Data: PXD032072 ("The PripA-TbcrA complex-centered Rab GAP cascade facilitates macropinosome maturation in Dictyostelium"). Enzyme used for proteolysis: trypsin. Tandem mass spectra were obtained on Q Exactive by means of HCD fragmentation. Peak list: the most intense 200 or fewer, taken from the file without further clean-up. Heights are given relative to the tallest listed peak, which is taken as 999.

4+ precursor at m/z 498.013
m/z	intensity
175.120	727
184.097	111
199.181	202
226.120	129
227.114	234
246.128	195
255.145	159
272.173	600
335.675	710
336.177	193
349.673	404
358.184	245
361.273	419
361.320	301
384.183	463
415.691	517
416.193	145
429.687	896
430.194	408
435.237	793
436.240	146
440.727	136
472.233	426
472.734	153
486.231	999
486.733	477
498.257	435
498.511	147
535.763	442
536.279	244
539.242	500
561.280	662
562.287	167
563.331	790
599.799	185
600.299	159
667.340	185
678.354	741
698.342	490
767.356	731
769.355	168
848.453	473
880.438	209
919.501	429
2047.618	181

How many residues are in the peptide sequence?
Its length is 17 residues.

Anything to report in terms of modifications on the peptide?
Yes. Present: carbamidomethylation on C7.

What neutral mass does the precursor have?
By the relation M = (m/z − 1.00728) × 4, M is 1988.023 Da.

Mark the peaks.
y_1 at 175.12, y_2 at 272.17, y_3 at 435.24, y_4 at 563.33, y_5 at 678.35, y_7 at 848.45, y_8 at 919.50, b_5 at 561.28, b_6 at 698.34, b_6 2+ at 349.67, b_7 2+ at 429.69, b_8 2+ at 486.23, b_9 2+ at 535.76, b_11 2+ at 599.80, y_2-NH3 at 255.15, b_2-NH3 at 227.11, y_3 isotope at 436.24, b_8 2+ isotope at 486.73, b_5 isotope at 562.29, b_11 2+ isotope at 600.30

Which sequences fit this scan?
SRPYGHC(+57.02)LVAGIDKYPR (confident)

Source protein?
Large ribosomal subunit protein eL27 (rpl27, Q55BE6), residues 38 to 54.

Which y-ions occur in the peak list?
y1, y2, y3, y4, y5, y7 and y8.

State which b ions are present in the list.
b5, b6, b7, b8, b9 and b11.

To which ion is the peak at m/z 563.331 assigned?
m/z 563.331 is due to y_4, that is, the last 4 residues (KYPR), charge 1+.